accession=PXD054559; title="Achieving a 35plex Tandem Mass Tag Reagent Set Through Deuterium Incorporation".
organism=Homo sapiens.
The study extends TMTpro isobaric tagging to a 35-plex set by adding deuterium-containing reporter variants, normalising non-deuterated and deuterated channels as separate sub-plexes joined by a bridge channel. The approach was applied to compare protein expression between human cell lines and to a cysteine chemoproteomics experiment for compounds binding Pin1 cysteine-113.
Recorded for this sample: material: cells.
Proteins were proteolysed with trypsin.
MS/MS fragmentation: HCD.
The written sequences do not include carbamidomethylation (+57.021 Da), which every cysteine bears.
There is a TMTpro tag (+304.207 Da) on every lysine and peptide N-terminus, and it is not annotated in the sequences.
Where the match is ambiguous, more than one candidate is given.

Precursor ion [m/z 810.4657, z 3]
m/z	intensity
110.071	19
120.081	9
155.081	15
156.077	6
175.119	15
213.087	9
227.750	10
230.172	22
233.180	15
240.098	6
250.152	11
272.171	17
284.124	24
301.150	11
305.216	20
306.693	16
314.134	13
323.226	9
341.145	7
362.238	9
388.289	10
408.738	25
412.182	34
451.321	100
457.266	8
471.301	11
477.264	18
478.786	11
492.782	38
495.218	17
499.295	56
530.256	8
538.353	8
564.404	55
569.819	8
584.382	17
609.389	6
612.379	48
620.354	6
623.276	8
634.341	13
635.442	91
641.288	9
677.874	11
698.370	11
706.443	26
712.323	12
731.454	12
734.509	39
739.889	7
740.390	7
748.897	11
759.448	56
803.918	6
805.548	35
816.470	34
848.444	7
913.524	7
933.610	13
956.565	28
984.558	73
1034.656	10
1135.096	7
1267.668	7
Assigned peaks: y1 +K at 451.32, y2 +I at 564.40, y3 +A at 635.44, y4 +V at 734.51, y5 +A at 805.55, y6 +Q at 933.61, y7 +T at 1034.66, b1 +G at 362.24, b2 +H at 499.30, b2(2+) at 250.15, b3 +L at 612.38, b3(2+) at 306.69, b4 +F at 759.45, b5 +G at 816.47, b5(2+) at 408.74, b6 +P at 913.52, b6(2+) at 457.27, b7 +A at 984.56, b7(2+) at 492.78, b9(2+) +PG at 569.82, b10 +E at 1267.67, b10(2+) at 634.34, b11(2+) +Q at 698.37, b12(2+) +T at 748.90, b14(2+) +QA at 848.44, b12-H2O(2+) at 739.89, b12-NH3(2+) at 740.39, b13-H2O(2+) at 803.92, a2 at 471.30, a3 at 584.38, a4 at 731.45, a7 at 956.57, int(GP) at 155.08, int(PGE) at 284.12, int(TQA) at 301.15, int(PGEQ) at 412.18, int(PGEQTQ) at 641.29, imm. H at 110.07, imm. F at 120.08, whole tag at 305.22
Suggested sequence: GHLFGPAPGEQTQAVAIK
Match confidence: 0.99
Mods: only the fixed ones; Mass error: +1.2 ppm; Explained intensity: 78%; Backbone bonds with an ion: 16 of 17; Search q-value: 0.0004; Protein: Tyrosine-protein kinase transmembrane receptor ROR2 (ROR2, Q01974); Protein positions: 490-507; Precursor neutral mass: 2428.375 Da; Stretches of unproven order: P8-G9